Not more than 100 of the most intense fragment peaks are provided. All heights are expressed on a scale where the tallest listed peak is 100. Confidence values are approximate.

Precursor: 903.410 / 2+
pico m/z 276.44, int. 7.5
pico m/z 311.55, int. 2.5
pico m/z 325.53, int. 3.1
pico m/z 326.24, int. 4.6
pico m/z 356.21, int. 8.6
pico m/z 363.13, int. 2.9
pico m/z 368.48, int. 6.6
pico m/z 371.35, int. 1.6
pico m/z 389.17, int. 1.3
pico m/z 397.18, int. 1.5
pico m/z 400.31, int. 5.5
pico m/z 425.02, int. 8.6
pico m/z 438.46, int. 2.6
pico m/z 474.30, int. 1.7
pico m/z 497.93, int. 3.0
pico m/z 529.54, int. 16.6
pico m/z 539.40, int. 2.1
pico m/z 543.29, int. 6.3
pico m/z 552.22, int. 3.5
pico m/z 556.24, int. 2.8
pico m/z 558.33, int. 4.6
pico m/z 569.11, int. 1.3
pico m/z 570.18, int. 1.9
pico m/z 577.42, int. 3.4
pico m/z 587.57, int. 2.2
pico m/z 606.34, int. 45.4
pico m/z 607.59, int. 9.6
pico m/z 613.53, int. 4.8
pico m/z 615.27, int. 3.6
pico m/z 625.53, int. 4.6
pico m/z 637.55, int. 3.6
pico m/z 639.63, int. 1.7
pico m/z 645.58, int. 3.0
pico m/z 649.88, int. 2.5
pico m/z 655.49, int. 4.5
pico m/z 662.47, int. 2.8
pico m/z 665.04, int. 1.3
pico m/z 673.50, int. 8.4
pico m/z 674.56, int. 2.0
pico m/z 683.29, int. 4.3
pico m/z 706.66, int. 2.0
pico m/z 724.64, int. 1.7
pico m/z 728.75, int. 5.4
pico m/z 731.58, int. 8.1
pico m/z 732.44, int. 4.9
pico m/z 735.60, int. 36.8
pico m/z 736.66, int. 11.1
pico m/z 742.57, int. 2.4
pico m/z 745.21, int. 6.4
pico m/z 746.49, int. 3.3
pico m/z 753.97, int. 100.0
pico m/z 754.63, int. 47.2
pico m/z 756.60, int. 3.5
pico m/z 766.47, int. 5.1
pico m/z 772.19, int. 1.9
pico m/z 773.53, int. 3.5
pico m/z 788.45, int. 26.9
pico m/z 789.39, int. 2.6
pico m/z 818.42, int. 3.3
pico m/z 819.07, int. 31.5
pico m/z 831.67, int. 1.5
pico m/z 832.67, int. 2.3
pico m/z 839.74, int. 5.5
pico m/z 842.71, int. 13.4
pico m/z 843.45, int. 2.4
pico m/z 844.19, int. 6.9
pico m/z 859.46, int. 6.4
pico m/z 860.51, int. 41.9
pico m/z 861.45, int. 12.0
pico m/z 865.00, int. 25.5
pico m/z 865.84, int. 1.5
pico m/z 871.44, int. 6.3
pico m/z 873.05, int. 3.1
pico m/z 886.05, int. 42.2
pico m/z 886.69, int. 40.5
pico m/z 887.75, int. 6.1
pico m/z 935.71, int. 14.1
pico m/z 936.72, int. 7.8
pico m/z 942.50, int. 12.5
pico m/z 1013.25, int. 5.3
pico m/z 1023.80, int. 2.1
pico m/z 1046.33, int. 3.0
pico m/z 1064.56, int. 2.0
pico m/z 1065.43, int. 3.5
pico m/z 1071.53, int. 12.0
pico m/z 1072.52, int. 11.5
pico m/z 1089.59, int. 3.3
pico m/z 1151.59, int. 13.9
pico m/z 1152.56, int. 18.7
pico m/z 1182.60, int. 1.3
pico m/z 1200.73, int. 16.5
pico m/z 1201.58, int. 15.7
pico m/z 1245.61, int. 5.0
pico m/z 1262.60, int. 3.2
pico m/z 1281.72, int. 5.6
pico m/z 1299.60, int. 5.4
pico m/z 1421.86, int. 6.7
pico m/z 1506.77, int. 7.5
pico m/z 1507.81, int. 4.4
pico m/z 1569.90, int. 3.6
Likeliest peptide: VAEPEESEAEEPAAEGR[Label:13C(6)]
P(correct): 99%
Other candidates: none
Modifications: a heavy SILAC label on R17; Molecular formula: C67[13C]6H114N20O33; Calculated monoisotopic mass: 1804.8058 Da; Bond coverage: 9 of 16; Protein match: Matrix-remodeling-associated protein 7 (Mxra7, Q9CZH7); Organism: Mus musculus
What each peak is:
438.46 → y4
606.34 → y6
655.49 → b6
735.60 → y7
736.66 → y7+i
742.57 → b7
753.97 → y14(2+)
818.42 → y15(2+)
843.45 → a8
871.44 → b8
935.71 → y9
936.72 → y9+i
942.50 → b9
1064.56 → y10
1071.53 → b10
1151.59 → y11
1182.60 → b11-H2O
1200.73 → b11
1201.58 → b11+i
1262.60 → y12-H2O
1506.77 → y14
1507.81 → y14+i

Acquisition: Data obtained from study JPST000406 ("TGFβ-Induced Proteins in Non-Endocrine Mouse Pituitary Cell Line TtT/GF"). Origin (species): Mus musculus. Experimental condition: strain: TtT/GF; material: cultured cells; silac mix: vehicle (light) and TGFβ (heavy); fraction: fraction 1. For digestion, trypsin was used. Instrument for these spectra: LTQ Orbitrap. Fragment tolerance: 0.5 m/z.